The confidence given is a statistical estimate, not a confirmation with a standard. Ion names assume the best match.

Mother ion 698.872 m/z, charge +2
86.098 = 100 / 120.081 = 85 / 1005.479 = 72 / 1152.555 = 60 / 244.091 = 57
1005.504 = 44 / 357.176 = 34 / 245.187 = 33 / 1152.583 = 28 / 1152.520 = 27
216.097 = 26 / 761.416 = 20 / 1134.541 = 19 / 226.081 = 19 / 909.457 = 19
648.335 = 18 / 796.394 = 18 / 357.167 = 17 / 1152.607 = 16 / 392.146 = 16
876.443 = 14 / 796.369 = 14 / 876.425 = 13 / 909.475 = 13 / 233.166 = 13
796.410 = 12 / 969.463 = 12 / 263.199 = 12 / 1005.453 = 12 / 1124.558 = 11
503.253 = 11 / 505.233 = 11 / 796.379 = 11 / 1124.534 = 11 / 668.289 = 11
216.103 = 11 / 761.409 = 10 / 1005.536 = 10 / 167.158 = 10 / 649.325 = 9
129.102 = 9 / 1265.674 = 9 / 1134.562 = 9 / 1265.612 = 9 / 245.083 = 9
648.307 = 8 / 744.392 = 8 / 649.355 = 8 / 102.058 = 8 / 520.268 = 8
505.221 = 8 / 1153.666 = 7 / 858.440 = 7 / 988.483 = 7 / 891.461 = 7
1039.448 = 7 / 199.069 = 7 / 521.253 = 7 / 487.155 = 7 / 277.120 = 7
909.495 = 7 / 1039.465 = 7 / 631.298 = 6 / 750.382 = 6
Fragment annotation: 86.098 imm(L/I), 120.081 imm(F), 216.097 a2, 226.081 b2-H2O, 244.091 b2, 245.187 y2, 277.120 internal EF, 357.176 b3, 392.146 internal DEF, 503.253 b8++, 631.298 b5-NH3, 648.335 b5, 744.392 b6-NH3, 761.416 b6, 858.440 b7-H2O, 876.443 b7, 1005.479 b8, 1124.558 a9, 1134.541 b9-H2O, 1152.555 b9, 1153.666 y9, 1265.674 y10-NH3
Rank 1: NELKYLDEFLL
Confidence: 0.99
Modifications: none
Elemental formula: C66H101N13O20
Theoretical neutral mass: 1395.7286 Da
Matched intensity: 56%
Bonds covered: 7 of 10
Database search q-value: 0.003
Source protein: Unconventional myosin-IXb (MYO9B, Q13459)
Location: 1509-1519
Observed mass: 1395.729 Da
Residues the ladder does not order: N1-E2, K4-Y5

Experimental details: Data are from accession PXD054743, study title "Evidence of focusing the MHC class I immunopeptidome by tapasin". This sample is of Homo sapiens origin. The study asks whether the peptide-editing chaperone tapasin focuses the MHC class I peptide repertoire toward high-affinity ligands. MHC class I peptides were eluted from 721.220 cells engineered to express tapasin and one of three closely related allomorphs: HLA-B*44:02 (tapasin dependent), HLA-B*44:05 (tapasin independent) or HLA-B*44:05 W147A (tapasin dependent). The peptides of each line were fractionated into pools and analysed by mass spectrometry. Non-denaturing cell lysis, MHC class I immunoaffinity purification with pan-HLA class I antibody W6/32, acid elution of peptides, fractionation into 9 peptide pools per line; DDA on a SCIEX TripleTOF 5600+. Sample conditions: strain: LCL 721.220; material: B-lymphoblast cell line; genotype: HLA-B*44:05 W147A mutant with tapasin; extract: MHC class I immunoaffinity purified peptides, acid eluted; fraction: 1. The analysis was done without digesting the sample with a protease. Which instrument? TripleTOF 5600.